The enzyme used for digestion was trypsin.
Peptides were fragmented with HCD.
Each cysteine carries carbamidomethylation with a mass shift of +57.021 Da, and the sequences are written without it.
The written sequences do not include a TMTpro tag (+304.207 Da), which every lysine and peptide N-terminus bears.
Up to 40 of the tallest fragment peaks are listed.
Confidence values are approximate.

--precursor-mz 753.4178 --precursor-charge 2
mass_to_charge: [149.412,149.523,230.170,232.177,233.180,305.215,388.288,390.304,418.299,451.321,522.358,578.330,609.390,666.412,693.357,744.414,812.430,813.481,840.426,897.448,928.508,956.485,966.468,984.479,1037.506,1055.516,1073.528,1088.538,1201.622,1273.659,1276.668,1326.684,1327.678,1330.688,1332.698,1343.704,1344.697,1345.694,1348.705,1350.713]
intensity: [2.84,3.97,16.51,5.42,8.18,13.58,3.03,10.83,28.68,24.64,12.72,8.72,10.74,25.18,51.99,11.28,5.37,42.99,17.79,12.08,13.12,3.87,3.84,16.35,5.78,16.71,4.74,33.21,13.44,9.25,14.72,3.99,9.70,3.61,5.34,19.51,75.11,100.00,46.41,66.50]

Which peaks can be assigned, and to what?
305.215 → whole tag
390.304 → a1
418.299 → b1
451.321 → y1
522.358 → y2
578.330 → b2
609.390 → y3
666.412 → y4
693.357 → b3
744.414 → precursor-H2O^2
812.430 → a4
813.481 → y5
840.426 → b4
897.448 → b5
928.508 → y6
956.485 → a6
966.468 → b6-H2O
984.479 → b6
1037.506 → b7-H2O
1055.516 → b7
1088.538 → y7

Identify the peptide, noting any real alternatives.
1. LCDFGSAK [99%]

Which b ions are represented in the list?
b1, b2, b3, b4, b5, b6 and b7.

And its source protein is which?
Glycogen synthase kinase-3 alpha (Gsk3a, Q2NL51), residues 261 to 268 (not unique: other genes encoding it, 1).

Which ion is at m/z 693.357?
It is b3 at m/z 693.357: the first 3 residues (LCD), charge 1+.